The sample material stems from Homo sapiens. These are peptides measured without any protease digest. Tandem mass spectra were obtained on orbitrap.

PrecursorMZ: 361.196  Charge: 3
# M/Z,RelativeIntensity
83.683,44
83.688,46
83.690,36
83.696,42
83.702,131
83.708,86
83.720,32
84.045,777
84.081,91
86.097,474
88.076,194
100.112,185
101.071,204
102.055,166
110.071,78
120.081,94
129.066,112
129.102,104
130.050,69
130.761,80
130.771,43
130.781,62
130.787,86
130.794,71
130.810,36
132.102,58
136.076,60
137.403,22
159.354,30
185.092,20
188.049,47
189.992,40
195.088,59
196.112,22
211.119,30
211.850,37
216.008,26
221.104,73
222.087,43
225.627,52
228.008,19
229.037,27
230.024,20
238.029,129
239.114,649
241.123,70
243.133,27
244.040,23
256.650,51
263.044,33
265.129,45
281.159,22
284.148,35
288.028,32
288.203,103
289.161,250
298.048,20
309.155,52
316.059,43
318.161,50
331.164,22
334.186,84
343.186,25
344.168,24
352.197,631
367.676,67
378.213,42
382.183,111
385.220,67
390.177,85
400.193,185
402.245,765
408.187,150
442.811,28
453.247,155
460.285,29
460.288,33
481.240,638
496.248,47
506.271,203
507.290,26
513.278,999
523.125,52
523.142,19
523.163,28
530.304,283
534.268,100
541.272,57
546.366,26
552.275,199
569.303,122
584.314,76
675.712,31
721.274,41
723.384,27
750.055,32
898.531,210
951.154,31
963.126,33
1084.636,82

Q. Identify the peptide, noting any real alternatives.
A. THLEAQNRI - 99%

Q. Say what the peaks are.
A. {"y4-NH3": 513.278, "imm E-H2O": 84.045, "y3": 402.245, "b2": 239.114, "b4": 481.240, "b3": 352.197, "imm L/I": 86.097, "y4": 530.304, "imm Q": 101.071, "b5": 552.275, "imm E": 102.055, "a4": 453.247, "y2": 288.203, "b5-H2O": 534.268, "b3-H2O": 334.186, "imm H": 110.071, "y5-NH3": 584.314, "b2-H2O": 221.104, "b4(2+)": 241.123, "y3-NH3": 385.220, "y1": 132.102, "a2": 211.119, "LE internal": 243.133}

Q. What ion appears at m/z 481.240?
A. You are looking at b4 at m/z 481.240, which corresponds to the first 4 residues (THLE), charge 1+.

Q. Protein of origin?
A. PDZ and LIM domain protein 1 (PDLIM1, O00151), residues 62 to 70 (other genes whose proteins hold it: 1).